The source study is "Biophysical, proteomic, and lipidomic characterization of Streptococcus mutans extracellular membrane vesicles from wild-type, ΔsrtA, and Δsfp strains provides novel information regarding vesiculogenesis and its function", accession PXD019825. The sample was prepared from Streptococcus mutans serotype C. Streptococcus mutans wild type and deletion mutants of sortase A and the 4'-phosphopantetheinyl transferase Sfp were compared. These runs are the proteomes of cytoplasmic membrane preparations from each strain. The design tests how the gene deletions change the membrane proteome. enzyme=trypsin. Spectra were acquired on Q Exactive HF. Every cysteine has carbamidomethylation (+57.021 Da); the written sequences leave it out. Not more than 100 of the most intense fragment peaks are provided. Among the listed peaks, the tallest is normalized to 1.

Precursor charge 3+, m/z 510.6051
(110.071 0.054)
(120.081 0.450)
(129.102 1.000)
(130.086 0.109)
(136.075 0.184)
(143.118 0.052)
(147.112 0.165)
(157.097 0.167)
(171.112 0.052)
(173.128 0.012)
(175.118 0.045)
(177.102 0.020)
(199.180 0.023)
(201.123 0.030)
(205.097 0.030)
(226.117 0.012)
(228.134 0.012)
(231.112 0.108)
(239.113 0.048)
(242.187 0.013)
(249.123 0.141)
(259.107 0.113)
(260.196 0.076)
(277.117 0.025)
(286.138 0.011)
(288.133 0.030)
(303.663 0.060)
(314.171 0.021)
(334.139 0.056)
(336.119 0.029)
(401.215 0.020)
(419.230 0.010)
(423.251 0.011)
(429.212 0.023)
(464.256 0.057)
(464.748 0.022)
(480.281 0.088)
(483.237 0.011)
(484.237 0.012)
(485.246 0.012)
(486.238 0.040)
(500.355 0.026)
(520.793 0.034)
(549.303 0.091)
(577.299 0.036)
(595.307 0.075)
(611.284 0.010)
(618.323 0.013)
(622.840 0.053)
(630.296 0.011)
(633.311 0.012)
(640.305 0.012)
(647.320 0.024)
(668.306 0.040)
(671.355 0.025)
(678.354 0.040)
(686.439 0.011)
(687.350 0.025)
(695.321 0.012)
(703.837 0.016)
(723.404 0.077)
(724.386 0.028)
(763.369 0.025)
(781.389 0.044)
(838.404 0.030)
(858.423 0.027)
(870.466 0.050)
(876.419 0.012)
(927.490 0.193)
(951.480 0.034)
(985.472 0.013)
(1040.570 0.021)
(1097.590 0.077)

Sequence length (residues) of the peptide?
Residue count: 14.

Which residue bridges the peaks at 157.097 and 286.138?
The distance between the peaks is 129.041, which fits the residue mass of glutamate (E), 129.043.

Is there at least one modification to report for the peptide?
No modification to report.

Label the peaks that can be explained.
147.112 y1
260.196 y2
480.281 y4
595.307 y5
723.404 y6
870.466 y7
927.490 y8
464.256 y8^2
1040.570 y9
520.793 y9^2
1097.590 y10
549.303 y10^2
622.840 y11^2
687.350 y12^2
157.097 b2
286.138 b3
130.086 y1-17
242.187 y2-18
577.299 y5-18
678.354 y12-18^2
129.102 a2
143.118 internal GL-28
171.112 internal GL
177.102 internal FG-28
205.097 internal FG
228.134 internal GLG
249.123 internal EF-28
259.107 internal EF-18
277.117 internal EF
334.139 internal EFG
336.119 internal DGY
120.081 imm. F
136.075 imm. Y

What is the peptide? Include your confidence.
GVEFGLGFKDGYLK (99%)

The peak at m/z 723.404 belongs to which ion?
The signal at m/z 723.404 is annotated y6: the last 6 residues (KDGYLK), charge 1+.

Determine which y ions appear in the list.
y1, y2, y4, y5, y6, y7, y8, y9, y10, y11 and y12.

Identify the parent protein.
Chorismate synthase (aroC, Q8DUW1), residues 255 to 268.

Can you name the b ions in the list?
b2 and b3.